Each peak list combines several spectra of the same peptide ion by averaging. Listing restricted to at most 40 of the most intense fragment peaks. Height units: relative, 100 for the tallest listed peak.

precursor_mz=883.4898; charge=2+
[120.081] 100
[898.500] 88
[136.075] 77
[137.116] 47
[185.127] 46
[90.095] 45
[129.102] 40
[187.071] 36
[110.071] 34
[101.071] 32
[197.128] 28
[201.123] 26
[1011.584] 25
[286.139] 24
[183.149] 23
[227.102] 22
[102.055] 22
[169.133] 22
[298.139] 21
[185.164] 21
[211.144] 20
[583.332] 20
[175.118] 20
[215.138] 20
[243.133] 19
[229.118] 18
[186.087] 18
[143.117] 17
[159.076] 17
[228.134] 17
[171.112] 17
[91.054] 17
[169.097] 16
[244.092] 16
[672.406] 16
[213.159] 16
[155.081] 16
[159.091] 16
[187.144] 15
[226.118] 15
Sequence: GEVLENLIPEAFAVVR(+10) - highly likely
Mods: a heavy SILAC label on R16; Theoretical neutral mass: 1764.9650 Da; Backbone bonds with an ion: 6 of 15; Protein: Protein translocase subunit SecA (secA, P10408); Species: Escherichia coli; Order taken from the database: G1-E2, L4-L7, P9-E10, A11-V15
Ion assignments:
102.055 → Imm-E
120.081 → Imm-F
159.076 → a_2
185.127 → y_1
187.071 → b_2
286.139 → b_3
298.139 → internal-PEA
672.406 → y_6
898.500 → y_8
1011.584 → y_9

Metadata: The sample was obtained from Escherichia coli. Ion dissociation was performed by HCD.